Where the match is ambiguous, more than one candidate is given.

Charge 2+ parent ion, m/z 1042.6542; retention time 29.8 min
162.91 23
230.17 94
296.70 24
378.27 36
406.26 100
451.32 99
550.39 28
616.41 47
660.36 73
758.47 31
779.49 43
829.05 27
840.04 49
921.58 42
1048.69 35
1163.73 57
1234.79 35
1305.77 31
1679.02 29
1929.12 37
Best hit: (tmtpro)-TPIK(tmtpro)DAATGAVK(tmtpro)
Est. probability: 99%
Runners-up: none in contention
Mods: a TMTpro tag on the N-terminus, a TMTpro tag on K4 and a TMTpro tag on K12 | Chemical formula: C75[13C]21H165N17[15N]6O26 | Mass error: +5.5 ppm | Intensity explained: 63% | Stretches of unproven order: P2-I3, T8-A10
Fragment assignments: 378.27 a1 | 406.26 b1 | 451.32 y1 | 550.39 y2 | 616.41 b3 | 758.47 int. PIK(tmtpro)D | 779.49 y5 | 840.04 y11++ | 921.58 y7 | 1048.69 b4 | 1163.73 b5 | 1679.02 y11

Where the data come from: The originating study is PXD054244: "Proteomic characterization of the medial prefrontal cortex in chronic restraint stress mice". The biological source of the sample is Mus musculus. Experimental condition: material: medial prefrontal cortex. Cleaved with trypsin. Acquisition instrument: Orbitrap Fusion Lumos.